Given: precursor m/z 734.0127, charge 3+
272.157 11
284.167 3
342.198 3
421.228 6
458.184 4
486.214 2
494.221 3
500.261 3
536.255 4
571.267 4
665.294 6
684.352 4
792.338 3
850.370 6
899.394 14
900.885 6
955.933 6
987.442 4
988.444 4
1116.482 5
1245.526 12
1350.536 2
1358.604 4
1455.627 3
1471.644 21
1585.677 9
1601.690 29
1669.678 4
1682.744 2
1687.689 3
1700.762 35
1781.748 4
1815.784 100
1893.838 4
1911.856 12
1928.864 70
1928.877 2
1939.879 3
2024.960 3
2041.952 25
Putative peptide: SALIDVENIEEHNAEDHHK
How sure: 99%
Formula: C92H142N28O35 | Calculated mass: 2199.0192 Da | Error: -1.3 ppm | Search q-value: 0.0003 | Protein's organism: Mus musculus | Observed mass: 2199.016 Da
Interpreted peaks: 284.167 is y_2; 421.228 is y_3; 536.255 is y_4; 665.294 is y_5; 850.370 is y_7; 987.442 is y_8; 494.221 is y_8(2+); 1116.482 is y_9; 1245.526 is y_10; 1358.604 is y_11; 1601.690 is y_13; 1700.762 is y_14; 1815.784 is y_15; 1928.877 is y_16; 2041.952 is y_17; 272.157 is b_3; 1455.627 is y_12-NH3; 792.338 is y_13-H2O(2+); 1682.744 is y_14-H2O; 899.394 is y_15-H2O(2+); 1911.856 is y_16-NH3; 955.933 is y_16-H2O(2+); 2024.960 is y_17-NH3; 458.184 is internal DVEN; 988.444 is y_8+i

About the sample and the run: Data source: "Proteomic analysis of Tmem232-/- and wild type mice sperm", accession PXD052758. The sample comes from Mus musculus. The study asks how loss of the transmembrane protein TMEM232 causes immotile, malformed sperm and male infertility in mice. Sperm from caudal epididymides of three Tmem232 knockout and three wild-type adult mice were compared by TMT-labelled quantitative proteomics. Recorded for this sample: material: sperm from caudal epididymis; time: 8 weeks old; multiplexed genotypes: Tmem232 knockout and wild type. The proteins were cleaved with trypsin. Spectra from timsTOF Pro. These are deconvoluted peaks, so an ion of higher charge, the precursor included, can appear at its 1+ m/z.